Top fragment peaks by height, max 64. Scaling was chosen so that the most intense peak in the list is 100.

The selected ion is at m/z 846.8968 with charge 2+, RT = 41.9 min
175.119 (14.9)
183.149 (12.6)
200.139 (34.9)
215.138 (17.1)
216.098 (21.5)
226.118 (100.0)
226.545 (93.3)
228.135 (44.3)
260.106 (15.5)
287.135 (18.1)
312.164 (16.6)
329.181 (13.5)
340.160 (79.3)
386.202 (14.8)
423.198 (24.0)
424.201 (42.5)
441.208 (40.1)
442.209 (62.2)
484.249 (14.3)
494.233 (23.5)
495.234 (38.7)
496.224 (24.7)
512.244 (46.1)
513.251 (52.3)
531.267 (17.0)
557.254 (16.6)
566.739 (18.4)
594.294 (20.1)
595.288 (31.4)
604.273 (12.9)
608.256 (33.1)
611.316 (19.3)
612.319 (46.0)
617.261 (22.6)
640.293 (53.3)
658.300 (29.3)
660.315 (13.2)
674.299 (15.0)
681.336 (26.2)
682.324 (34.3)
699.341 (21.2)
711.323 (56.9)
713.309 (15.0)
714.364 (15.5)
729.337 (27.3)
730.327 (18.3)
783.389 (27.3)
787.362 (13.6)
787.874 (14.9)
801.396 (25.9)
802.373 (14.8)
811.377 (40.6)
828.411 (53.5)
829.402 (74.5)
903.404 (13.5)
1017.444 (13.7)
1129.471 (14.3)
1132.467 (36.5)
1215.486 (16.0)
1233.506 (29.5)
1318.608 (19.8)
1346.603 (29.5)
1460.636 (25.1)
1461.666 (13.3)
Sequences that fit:
* MQEERQTNDTINLT (prob. 99%)
Calculated monoisotopic mass: 1691.7785 Da | Error: +0.3 ppm | Bond coverage: 9 of 13 | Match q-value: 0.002 | Observed mass: 1691.779 Da | Cleavage: one end was not made by the enzyme | Order not fixed by the main ion series: M1-Q2, E3-R5, Q6-T7
Explained peaks: 215.138: y2-18; 260.106: b2; 329.181: y3-18; 566.739: b9(2+); 608.256: b10-18(2+); 617.261: b10(2+); 674.299: b5; 787.362: b13(2+); 903.404: b7; 1017.444: b8; 1132.467: b9; 1233.506: b10; 1318.608: a11; 1346.603: b11; 1460.636: b12

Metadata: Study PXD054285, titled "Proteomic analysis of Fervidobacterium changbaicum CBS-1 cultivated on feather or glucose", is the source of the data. Source organism: Fervidobacterium changbaicum. Recorded for this sample: strain: CBS-1; genome: CP026721. Proteins were proteolysed with trypsin. Spectrometer: Orbitrap Exploris 480.